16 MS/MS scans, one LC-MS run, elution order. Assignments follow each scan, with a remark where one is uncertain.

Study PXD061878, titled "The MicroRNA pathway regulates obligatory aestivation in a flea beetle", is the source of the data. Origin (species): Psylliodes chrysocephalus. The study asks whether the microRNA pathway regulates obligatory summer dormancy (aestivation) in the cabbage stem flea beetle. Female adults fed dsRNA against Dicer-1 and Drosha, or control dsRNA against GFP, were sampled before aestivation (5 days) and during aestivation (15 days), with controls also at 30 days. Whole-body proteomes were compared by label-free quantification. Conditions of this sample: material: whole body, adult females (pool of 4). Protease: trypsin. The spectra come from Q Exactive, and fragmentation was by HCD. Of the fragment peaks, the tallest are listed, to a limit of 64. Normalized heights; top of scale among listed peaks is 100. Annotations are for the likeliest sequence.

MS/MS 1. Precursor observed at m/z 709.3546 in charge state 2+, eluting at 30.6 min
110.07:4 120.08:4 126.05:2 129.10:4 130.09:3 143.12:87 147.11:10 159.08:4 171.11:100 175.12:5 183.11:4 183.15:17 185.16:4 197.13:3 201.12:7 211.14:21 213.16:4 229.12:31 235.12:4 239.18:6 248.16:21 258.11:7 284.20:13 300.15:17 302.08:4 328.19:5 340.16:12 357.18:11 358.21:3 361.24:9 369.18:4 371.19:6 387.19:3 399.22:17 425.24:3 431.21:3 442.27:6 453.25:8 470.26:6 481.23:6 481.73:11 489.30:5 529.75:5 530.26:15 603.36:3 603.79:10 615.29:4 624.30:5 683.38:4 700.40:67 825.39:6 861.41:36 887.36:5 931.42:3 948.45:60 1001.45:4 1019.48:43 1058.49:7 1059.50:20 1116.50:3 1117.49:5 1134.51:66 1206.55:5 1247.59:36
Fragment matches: y1-H2O = 129.10; y1-NH3 = 130.09; a2 = 143.12; y1 = 147.11; AS internal = 159.08; b2 = 171.11; VL-CO internal = 185.16; LD-CO internal = 201.12; VL internal = 213.16; LD internal = 229.12; y2 = 248.16; b3 = 284.20; LDA internal = 300.15; VLD internal = 328.19; N(deam)QI internal = 357.18; y3 = 361.24; LDAS internal = 387.19; b4 = 399.22; y7++ = 431.21; a5 = 442.27; b5 = 470.26; y4 = 489.30; y11-H2O++ = 615.29; y11++ = 624.30; y6-H2O = 683.38; y7 = 861.41; y8-NH3 = 931.42; y8 = 948.45; y9 = 1019.48; y10-H2O = 1116.50; y10-NH3 = 1117.49; y10 = 1134.51; y11 = 1247.59
Rank 1: AVLDASC(cam)PN(deam)QITK [0.90]
Modifications: carbamidomethylation on C7 and deamidation on N9; Calculated monoisotopic mass: 1416.6919 Da; Matched intensity: 69%; Backbone bonds with an ion: 9 of 12; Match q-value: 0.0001; Species: Psylliodes chrysocephalus; Residues whose order the peaks leave open: A1-V2, C7-N9

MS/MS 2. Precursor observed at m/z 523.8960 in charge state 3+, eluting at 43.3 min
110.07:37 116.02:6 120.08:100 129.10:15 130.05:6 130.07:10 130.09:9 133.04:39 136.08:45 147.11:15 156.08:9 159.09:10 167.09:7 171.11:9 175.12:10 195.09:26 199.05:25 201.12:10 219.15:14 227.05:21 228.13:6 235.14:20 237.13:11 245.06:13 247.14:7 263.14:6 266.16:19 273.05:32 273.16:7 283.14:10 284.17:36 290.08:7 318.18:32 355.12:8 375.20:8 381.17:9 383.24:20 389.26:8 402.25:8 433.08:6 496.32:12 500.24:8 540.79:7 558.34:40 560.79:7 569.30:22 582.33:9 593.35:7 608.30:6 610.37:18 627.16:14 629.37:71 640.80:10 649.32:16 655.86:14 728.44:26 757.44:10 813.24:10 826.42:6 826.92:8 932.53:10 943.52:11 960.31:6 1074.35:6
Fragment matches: imm(H) = 110.07; a1 = 116.02; imm(F) = 120.08; y1-H2O = 129.10; y1-NH3 = 130.09; imm(C(cam)) = 133.04; y1 = 147.11; imm(W) = 159.09; GH-CO internal = 167.09; GH internal = 195.09; NL internal = 228.13; VH internal = 237.13; a2 = 245.06; y2-H2O = 266.16; b2 = 273.05; y2 = 284.17; EC(cam) internal = 290.08; C(cam)GH internal = 355.12; FNL internal = 375.20; GHW internal = 381.17; y3 = 383.24; b3 = 433.08; y4 = 496.32; y8++ = 540.79; y9-NH3++ = 560.79; y9++ = 569.30; y5-NH3 = 593.35; y5 = 610.37; b5 = 627.16; y10-NH3++ = 640.80; y10++ = 649.32; y6 = 757.44; b6 = 813.24; y7 = 943.52; b7 = 960.31
Rank 1: C(pyrocam)EC(cam)GHWFNLVHK [0.75]

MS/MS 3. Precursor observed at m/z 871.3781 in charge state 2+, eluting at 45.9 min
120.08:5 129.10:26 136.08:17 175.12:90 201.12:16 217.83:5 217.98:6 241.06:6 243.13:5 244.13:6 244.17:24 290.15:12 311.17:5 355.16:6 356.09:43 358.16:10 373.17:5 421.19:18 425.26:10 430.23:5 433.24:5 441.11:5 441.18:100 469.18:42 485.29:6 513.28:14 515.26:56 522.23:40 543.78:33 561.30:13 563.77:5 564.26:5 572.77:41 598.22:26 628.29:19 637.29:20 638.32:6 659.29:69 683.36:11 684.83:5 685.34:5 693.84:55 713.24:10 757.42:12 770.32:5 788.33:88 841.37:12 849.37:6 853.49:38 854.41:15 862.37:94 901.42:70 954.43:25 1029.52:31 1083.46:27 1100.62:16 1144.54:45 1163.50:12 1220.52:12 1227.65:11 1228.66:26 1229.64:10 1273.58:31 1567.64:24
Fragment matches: y1 = 175.12; b2 = 241.06; IE internal = 243.13; DK internal = 244.13; y2 = 290.15; EDK-H2O internal = 355.16; b3 = 356.09; DIE internal = 358.16; EDK internal = 373.17; y3 = 421.19; a4 = 441.18; b4 = 469.18; y8++ = 515.26; y4 = 522.23; y9-H2O++ = 563.77; y9-NH3++ = 564.26; y9++ = 572.77; b5 = 598.22; y10-H2O++ = 628.29; y10++ = 637.29; y5 = 659.29; y11-H2O++ = 684.83; y11++ = 693.84; b6 = 713.24; y6-H2O = 770.32; y6 = 788.33; precursor-H2O++ = 862.37; y7 = 901.42; b8 = 954.43; y8 = 1029.52; b9 = 1083.46; y9 = 1144.54; b10 = 1220.52; y10 = 1273.58; b13 = 1567.64
Rank 1: C(pyrocam)PDIEDKIEHTMDR [0.75]

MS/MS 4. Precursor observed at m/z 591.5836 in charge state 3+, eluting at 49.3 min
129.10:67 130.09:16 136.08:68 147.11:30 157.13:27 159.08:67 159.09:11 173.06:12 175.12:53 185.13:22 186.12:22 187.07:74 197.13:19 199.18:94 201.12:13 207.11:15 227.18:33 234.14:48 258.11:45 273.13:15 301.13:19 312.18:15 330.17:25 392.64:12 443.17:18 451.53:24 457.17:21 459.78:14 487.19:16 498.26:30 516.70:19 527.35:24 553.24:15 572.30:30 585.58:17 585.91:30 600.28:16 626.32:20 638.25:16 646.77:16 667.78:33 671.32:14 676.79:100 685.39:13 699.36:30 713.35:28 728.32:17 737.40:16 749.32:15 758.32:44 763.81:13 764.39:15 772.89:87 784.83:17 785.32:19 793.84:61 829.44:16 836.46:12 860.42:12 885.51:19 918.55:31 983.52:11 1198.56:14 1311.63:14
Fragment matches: imm(Y) = 136.08; a2 = 159.08; imm(W) = 159.09; y1 = 175.12; b2 = 187.07; PV internal = 197.13; b3 = 258.11; y2 = 312.18; y3 = 498.26; y13+++ = 553.24; precursor-H2O+++ = 585.58; precursor-NH3+++ = 585.91; y4 = 626.32; y10-H2O++ = 667.78; y10++ = 676.79; y5 = 713.35; b7-H2O = 728.32; y11-H2O++ = 749.32; y11++ = 758.32; y12-H2O++ = 784.83; y12-NH3++ = 785.32; y12++ = 793.84; y6 = 860.42
Rank 1: DAAYPVEEFSQWHR, carrying a calcium ion in place of two protons (+37.947 Da) at an undetermined site [0.90]
Species: Psylliodes chrysocephalus

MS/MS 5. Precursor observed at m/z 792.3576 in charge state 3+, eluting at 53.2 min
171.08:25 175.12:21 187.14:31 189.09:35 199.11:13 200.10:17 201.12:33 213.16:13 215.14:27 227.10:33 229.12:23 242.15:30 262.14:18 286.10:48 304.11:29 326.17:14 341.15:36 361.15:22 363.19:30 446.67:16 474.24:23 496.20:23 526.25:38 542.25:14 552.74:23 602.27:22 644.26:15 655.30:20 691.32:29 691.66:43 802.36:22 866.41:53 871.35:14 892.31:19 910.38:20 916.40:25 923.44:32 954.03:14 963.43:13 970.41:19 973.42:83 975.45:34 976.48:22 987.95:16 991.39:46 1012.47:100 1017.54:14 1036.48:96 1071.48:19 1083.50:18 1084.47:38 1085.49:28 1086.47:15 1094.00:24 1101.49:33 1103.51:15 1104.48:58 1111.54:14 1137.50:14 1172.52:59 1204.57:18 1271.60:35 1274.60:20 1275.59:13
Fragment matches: b2-H2O = 171.08; b2 = 189.09; PE-CO internal = 199.11; AQ internal = 200.10; VI internal = 213.16; PE internal = 227.10; y2 = 262.14; b3-H2O = 286.10; b3 = 304.11; PEN internal = 341.15; y3 = 363.19; y4 = 526.25; y9-H2O++ = 542.25; b6 = 644.26; y5 = 655.30; y18+++ = 691.32; y18+++ isotope = 691.66; y6 = 802.36; y15++ = 866.41; b8 = 892.31; y7 = 916.40; y16++ = 923.44; y8 = 973.42; y17++ = 987.95; b9 = 991.39; y18++ = 1036.48; y9-NH3 = 1084.47; y19-NH3++ = 1085.49; b10-H2O = 1086.47; y19++ = 1094.00; y9 = 1101.49; b10 = 1104.48; y20++ = 1137.50; y10 = 1172.52; y11 = 1271.60; b12 = 1274.60
Rank 1: TSDPENPEVIVAQGNFEYTDK + a sodium ion in place of a proton (+21.982 Da) (site open) [0.90]
Species: Psylliodes chrysocephalus

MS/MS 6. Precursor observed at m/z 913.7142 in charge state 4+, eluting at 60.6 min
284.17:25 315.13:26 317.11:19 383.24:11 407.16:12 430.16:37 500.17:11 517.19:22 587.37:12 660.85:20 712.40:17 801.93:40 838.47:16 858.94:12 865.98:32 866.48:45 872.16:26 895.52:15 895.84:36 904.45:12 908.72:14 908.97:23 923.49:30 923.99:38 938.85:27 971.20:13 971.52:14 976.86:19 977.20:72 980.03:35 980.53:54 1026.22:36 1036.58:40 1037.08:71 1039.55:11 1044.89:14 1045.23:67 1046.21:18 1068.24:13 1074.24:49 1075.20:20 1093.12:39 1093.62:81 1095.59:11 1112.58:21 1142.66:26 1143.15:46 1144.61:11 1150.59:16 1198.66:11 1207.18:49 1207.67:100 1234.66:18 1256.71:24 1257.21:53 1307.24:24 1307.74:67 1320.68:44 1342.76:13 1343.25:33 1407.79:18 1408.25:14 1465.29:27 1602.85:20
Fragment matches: y2 = 284.17; b3 = 315.13; NDS internal = 317.11; y3 = 383.24; DSGF internal = 407.16; b4 = 430.16; b5-NH3 = 500.17; b5 = 517.19; y12++ = 660.85; y6 = 712.40; y15++ = 801.93; y16++ = 865.98; y16++ isotope = 866.48; y25+++ = 895.52; precursor-NH3++++ = 908.72; precursor-NH3++++ isotope = 908.97; y17++ = 923.49; y17++ isotope = 923.99; y18-NH3++ = 971.52; y27+++ = 976.86; y27+++ isotope = 977.20; y18++ = 980.03; y18++ isotope = 980.53; y19++ = 1036.58; y29+++ = 1044.89; y29+++ isotope = 1045.23; y20++ = 1093.12; y20++ isotope = 1093.62; y21++ = 1142.66; y22-NH3++ = 1198.66; y22++ = 1207.18; y23++ = 1256.71; y23++ isotope = 1257.21; y24++ = 1307.24; y24++ isotope = 1307.74; y12 = 1320.68; y25++ = 1342.76; y15 = 1602.85
Rank 1: AENDSGFDEATVEVIILDKPGKPEGPLDVTEVHK via the M+3 peak [0.99]
Modifications: none; Calculated monoisotopic mass: 3647.8207 Da; Matched intensity: 64%; Backbone bonds with an ion: 19 of 33; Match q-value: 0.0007; Species: Psylliodes chrysocephalus; Residues whose order the peaks leave open: A1-N3, G6-F7, D8-E9, P20-K22, P23-D28, V29-E31, H33-K34

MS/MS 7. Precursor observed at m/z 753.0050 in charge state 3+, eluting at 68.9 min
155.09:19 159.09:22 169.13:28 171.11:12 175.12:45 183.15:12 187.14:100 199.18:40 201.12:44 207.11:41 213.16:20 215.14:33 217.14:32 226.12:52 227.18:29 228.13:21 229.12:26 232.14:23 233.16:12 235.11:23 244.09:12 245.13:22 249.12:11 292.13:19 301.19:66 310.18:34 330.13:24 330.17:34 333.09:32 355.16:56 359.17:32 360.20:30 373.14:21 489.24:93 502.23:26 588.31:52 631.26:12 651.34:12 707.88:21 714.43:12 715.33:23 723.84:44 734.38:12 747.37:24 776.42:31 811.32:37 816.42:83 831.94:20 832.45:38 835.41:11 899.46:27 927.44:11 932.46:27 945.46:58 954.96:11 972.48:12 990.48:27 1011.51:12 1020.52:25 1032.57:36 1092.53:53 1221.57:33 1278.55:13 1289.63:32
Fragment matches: y1 = 175.12; y2 = 232.14; b2 = 292.13; PQE internal = 355.16; y3 = 360.20; NEE internal = 373.14; y4 = 489.24; EFPQ internal = 502.23; y5 = 588.31; y12-NH3++ = 715.33; y12++ = 723.84; b6 = 811.32; y7 = 816.42; y8 = 945.46; y9 = 1092.53; y10 = 1221.57
Rank 1: YQNEEFPQEFES(fo)LVEQGR [0.90]
Modifications: formylation on S12; Calculated monoisotopic mass: 2255.9971 Da; Matched intensity: 36%; Backbone bonds with an ion: 11 of 17; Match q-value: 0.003; Species: Psylliodes chrysocephalus; Residues whose order the peaks leave open: Y1-Q2, N3-F6, P7-Q8, S12-L13

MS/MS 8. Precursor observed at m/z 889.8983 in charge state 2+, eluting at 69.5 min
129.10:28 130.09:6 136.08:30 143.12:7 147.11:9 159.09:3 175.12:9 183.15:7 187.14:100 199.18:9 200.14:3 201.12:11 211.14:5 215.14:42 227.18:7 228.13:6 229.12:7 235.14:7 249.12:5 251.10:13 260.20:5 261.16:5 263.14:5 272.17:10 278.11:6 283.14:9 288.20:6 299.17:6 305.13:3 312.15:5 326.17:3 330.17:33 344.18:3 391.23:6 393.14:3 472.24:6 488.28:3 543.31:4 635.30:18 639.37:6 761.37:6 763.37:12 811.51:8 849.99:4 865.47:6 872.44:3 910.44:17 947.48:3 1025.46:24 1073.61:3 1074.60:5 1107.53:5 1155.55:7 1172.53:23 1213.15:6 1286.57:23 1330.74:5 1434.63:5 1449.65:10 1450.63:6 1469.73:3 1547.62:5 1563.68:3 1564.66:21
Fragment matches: y1-H2O = 129.10; y1-NH3 = 130.09; imm(Y) = 136.08; y1 = 147.11; a2 = 187.14; LD-CO internal = 201.12; b2 = 215.14; LD internal = 229.12; y2 = 260.20; YN internal = 278.11; b3-H2O = 312.15; b3 = 330.17; DYN internal = 393.14; y4 = 472.24; y5 = 635.30; y6 = 763.37; y7 = 910.44; y8 = 1025.46; y9 = 1172.53; y10 = 1286.57; y11 = 1449.65; y12-NH3 = 1547.62; y12 = 1564.66
Rank 1: TLDYNFDFQYN(-nh3)DIK [0.75]

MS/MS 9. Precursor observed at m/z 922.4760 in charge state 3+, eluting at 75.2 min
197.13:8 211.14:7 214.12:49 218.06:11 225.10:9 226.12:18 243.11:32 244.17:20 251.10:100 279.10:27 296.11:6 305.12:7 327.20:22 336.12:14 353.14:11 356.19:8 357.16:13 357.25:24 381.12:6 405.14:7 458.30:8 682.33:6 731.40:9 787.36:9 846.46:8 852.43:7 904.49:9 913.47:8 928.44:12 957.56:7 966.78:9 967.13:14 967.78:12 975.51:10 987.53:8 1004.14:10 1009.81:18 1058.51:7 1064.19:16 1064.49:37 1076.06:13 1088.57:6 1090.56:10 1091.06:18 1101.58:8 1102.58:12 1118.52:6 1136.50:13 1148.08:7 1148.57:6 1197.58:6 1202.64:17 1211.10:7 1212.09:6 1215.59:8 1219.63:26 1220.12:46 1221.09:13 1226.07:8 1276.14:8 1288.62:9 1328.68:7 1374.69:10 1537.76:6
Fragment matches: b2 = 214.12; b3 = 327.20; y3 = 357.25; y4 = 458.30; y8 = 987.53; y21-H2O++ = 1211.10; y21++ = 1220.12; y10 = 1288.62
Rank 1: NVLPVQGYHGIQ(deam)GLWDTQNWTPLK [0.30] or NVLPVQGYHGIQGLWDTQNWTPLK via the M+1 peak [0.30] or NVLPVQ(deam)GYHGIQGLWDTQNWTPLK [0.15]

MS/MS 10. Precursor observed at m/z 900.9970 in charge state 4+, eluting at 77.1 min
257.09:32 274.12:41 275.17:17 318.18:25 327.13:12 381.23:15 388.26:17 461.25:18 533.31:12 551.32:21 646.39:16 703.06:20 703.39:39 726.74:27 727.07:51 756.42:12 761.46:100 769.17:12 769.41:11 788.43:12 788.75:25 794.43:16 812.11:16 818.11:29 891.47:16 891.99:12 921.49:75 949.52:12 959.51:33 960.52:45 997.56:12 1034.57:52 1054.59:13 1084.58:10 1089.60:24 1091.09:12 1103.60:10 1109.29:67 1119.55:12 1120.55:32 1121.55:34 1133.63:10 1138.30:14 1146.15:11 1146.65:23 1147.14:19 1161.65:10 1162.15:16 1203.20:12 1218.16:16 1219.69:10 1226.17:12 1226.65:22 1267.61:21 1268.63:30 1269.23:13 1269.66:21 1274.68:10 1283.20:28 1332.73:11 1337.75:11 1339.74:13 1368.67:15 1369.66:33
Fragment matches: b2 = 274.12; y3 = 275.17; y7++ = 381.23; y4 = 388.26; y8++ = 461.25; y5 = 551.32; b20+++ = 756.42; y7 = 761.46; b21+++ = 794.43; b22+++ = 818.11; y8 = 921.49; y9 = 1034.57; b19++ = 1084.58; y30+++ = 1109.29; y31+++ = 1138.30; y21++ = 1161.65; y21++ isotope = 1162.15; b22++ = 1226.65; b23-NH3++ = 1274.68; b23++ = 1283.20; y12 = 1332.73; b24++ = 1339.74
Rank 1: WSPN(deam)DVLLHTLPLHHVHGIVNALLC(cam)PLYIGAK via the M+2 peak [0.60] or WSPNDVLLHTLPLHHVHGIVNALLC(cam)PLYIGAK via the M+3 peak [0.30]
The extra dalton could be deamidation or an isotope peak.
Species: Psylliodes chrysocephalus

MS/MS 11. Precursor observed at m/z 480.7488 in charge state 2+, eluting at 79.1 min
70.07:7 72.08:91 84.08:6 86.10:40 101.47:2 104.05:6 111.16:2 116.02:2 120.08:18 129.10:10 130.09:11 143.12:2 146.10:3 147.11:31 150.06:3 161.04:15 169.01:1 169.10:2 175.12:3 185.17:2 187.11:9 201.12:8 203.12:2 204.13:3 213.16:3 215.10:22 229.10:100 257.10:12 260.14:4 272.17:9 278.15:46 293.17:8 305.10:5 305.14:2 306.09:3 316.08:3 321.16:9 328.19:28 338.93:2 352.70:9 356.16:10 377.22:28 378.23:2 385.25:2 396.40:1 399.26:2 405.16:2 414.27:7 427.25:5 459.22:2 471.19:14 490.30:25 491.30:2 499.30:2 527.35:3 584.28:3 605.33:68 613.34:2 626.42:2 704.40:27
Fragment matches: imm(V) = 72.08; imm(K-NH3) = 84.08; imm(L/I) = 86.10; imm(M) = 104.05; a1 = 116.02; y1-H2O = 129.10; y1-NH3 = 130.09; y1 = 147.11; IV-CO internal = 185.17; VD-CO internal = 187.11; IV internal = 213.16; VD internal = 215.10; a2 = 229.10; b2 = 257.10; y2-H2O = 260.14; y2 = 278.15; IVD internal = 328.19; y6++ = 352.70; b3 = 356.16; y3 = 377.22; VDIV internal = 427.25; b4 = 471.19; y4 = 490.30; b5 = 584.28; y5 = 605.33; y6 = 704.40
Rank 1: C(pyrocam)IVDIVMK [0.75]

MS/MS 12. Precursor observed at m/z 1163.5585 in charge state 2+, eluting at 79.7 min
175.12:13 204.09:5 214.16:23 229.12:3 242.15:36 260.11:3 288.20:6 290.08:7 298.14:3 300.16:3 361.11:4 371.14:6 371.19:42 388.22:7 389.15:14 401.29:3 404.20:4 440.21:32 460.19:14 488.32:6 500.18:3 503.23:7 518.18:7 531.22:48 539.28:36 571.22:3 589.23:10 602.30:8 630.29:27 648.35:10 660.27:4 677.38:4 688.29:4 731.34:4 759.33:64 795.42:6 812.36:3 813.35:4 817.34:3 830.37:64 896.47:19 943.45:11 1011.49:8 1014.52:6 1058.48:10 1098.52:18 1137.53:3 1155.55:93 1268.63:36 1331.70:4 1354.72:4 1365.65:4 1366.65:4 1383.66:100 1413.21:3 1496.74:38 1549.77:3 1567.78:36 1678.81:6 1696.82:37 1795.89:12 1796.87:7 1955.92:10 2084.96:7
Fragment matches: y1 = 175.12; a2 = 214.16; VE internal = 229.12; b2 = 242.15; C(cam)V internal = 260.11; y2 = 288.20; EC(cam) internal = 290.08; VEA internal = 300.16; EC(cam)V-H2O internal = 371.14; b3 = 371.19; EC(cam)V internal = 389.15; y3 = 401.29; AEC(cam)V internal = 460.19; y4 = 488.32; a4 = 503.23; b4 = 531.22; a5 = 602.30; b5 = 630.29; y5 = 648.35; a6 = 731.34; b6 = 759.33; y6 = 795.42; b7-H2O = 812.36; b7 = 830.37; y7 = 896.47; b8 = 943.45; y8 = 1011.49; b9 = 1058.48; y9 = 1098.52; y10-H2O = 1137.53; y10 = 1155.55; y11 = 1268.63; y12-H2O = 1365.65; y12-H2O isotope = 1366.65; y12 = 1383.66; y13 = 1496.74; y14-H2O = 1549.77; y14 = 1567.78; y15-H2O = 1678.81; y15 = 1696.82; y16 = 1795.89; y17 = 1955.92; y18 = 2084.96
Rank 1: (cam)-IAEC(cam)VEAIDIGSDTFC(cam)SLIR [0.75]

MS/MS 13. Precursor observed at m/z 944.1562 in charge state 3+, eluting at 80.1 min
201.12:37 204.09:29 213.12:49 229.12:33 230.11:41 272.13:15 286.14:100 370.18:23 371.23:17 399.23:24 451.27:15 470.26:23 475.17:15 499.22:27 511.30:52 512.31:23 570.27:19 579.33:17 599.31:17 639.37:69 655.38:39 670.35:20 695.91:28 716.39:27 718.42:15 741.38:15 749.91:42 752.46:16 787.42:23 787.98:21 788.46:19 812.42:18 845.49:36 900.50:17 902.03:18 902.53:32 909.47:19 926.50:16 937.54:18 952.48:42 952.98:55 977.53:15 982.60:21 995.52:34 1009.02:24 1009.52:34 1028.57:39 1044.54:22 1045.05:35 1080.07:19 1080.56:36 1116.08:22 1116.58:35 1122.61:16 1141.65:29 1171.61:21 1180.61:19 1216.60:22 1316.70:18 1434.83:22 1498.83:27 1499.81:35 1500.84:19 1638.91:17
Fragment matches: a2 = 201.12; b2 = 229.12; AEA internal = 272.13; b3 = 286.14; a4 = 371.23; b4 = 399.23; y3 = 451.27; b5 = 470.26; y4 = 579.33; b6 = 599.31; b7 = 670.35; y5 = 716.39; b8 = 741.38; y13++ = 749.91; y6 = 787.42; b9 = 812.42; y7 = 900.50; y17++ = 952.48; y17++ isotope = 952.98; y18++ = 1009.02; y18++ isotope = 1009.52; y9 = 1028.57; y19++ = 1044.54; y19++ isotope = 1045.05; y20++ = 1080.07; b23-H2O++ = 1116.58; y10 = 1141.65; b24-H2O++ = 1180.61; y13-CH4SO = 1434.83; y13 = 1498.83
Rank 1: DLGLAEAAALSC(cam)GTPLM(ox)LGALAHQIYR via the M+2 peak [0.98]
Modifications: carbamidomethylation on C12 and oxidation on M17; Calculated monoisotopic mass: 2827.4361 Da; Matched intensity: 49%; Backbone bonds with an ion: 17 of 26; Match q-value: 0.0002; Species: Psylliodes chrysocephalus; Residues whose order the peaks leave open: D1-L2, S11-T14, P15-M17, G19-A20, I25-R27

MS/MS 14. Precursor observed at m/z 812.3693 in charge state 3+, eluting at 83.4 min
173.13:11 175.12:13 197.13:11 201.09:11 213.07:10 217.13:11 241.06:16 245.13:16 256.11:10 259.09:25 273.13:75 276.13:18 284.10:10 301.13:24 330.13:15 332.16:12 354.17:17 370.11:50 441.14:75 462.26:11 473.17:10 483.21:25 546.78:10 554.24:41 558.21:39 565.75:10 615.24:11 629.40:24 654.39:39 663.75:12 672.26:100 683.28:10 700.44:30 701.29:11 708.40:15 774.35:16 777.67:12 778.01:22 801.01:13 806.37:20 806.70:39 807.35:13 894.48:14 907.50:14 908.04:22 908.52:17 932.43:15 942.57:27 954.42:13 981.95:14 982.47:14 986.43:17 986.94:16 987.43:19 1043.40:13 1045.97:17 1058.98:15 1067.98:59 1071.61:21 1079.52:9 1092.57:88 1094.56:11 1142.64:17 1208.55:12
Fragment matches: y1 = 175.12; a2 = 273.13; b2-NH3 = 284.10; b2 = 301.13; y4 = 462.26; b4 = 473.17; y10++ = 546.78; b5-H2O = 554.24; y6 = 708.40; precursor-H2O+++ = 806.37; precursor-NH3+++ = 806.70; y8 = 894.48; y17++ = 932.43; y18++ = 981.95; y20-H2O++ = 1058.98; y20++ = 1067.98; y10 = 1092.57
Rank 1: NWGDVSVFGDLDPTGEFVVSTR with a potassium ion in place of a proton (+37.956 Da); the site is not settled [0.40]

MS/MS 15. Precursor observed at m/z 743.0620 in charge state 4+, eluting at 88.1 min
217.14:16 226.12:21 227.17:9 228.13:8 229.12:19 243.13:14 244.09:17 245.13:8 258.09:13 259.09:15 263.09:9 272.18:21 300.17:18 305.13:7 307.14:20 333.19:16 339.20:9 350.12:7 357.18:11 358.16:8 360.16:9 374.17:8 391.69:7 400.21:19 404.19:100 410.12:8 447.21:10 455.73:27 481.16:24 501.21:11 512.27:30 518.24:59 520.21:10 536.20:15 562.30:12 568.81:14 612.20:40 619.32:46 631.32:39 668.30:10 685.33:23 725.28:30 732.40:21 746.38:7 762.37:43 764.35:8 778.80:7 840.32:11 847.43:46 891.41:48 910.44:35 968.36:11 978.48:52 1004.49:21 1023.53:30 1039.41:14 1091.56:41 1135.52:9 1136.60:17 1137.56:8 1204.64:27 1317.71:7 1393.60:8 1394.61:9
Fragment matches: b2 = 263.09; y2 = 307.14; MM(ox)A internal = 350.12; IDQ internal = 357.18; MID internal = 360.16; EML internal = 374.17; y3 = 404.19; b3 = 410.12; b4 = 481.16; y4-NH3 = 501.21; y4 = 518.24; b5 = 612.20; y5 = 631.32; b6 = 725.28; y6 = 762.37; b7 = 840.32; y7 = 891.41; b8 = 968.36; y8 = 1004.49; b9 = 1039.41; y9 = 1135.52; y11 = 1393.60; y11 isotope = 1394.61
Rank 1: MMM(ox)AMIDQAC(cam)SSTVEEMLEMLNPC(cam)K via the M+3 peak [0.65] or M(ox)MMAMIDQAC(cam)SSTVEEMLEMLNPC(cam)K via the M+3 peak [0.20] or MM(ox)MAMIDQAC(cam)SSTVEEMLEMLNPC(cam)K via the M+3 peak [0.10]
Positional isomers that this scan does not fully resolve.
Species: Psylliodes chrysocephalus

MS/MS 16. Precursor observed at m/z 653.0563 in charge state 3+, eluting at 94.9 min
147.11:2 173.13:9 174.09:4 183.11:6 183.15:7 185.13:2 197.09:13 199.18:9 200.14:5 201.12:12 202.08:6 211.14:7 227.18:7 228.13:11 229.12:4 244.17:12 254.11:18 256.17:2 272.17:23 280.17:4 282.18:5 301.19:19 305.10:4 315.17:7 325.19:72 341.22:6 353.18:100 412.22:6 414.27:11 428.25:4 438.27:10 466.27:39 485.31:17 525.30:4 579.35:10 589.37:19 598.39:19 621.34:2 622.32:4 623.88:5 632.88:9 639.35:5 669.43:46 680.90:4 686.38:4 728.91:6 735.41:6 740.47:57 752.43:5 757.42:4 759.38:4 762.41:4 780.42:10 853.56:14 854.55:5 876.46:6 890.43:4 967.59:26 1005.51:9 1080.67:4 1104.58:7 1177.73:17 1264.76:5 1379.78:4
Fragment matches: y1 = 147.11; NS-CO internal = 174.09; PL-CO internal = 183.15; LA internal = 185.13; b2 = 197.09; II-CO internal = 199.18; IN-CO internal = 200.14; NS internal = 202.08; PL internal = 211.14; II internal = 227.18; IN internal = 228.13; y2 = 244.17; b3 = 254.11; LAA internal = 256.17; y3 = 301.19; INS internal = 315.17; a4 = 325.19; IIN internal = 341.22; b4 = 353.18; INSP internal = 412.22; y4 = 414.27; IINS internal = 428.25; a5 = 438.27; b5 = 466.27; y5 = 485.31; b6 = 579.35; y12++ = 589.37; y6 = 598.39; y13-H2O++ = 623.88; y13++ = 632.88; y7 = 669.43; y14-H2O++ = 680.90; y8 = 740.47; a8 = 752.43; b8-H2O = 762.41; b8 = 780.42; y9 = 853.56; y10 = 967.59; y11 = 1080.67; y12 = 1177.73; y13 = 1264.76
Rank 1: VN(-nh3)GVIINSPLNLAAIALGPK [0.75]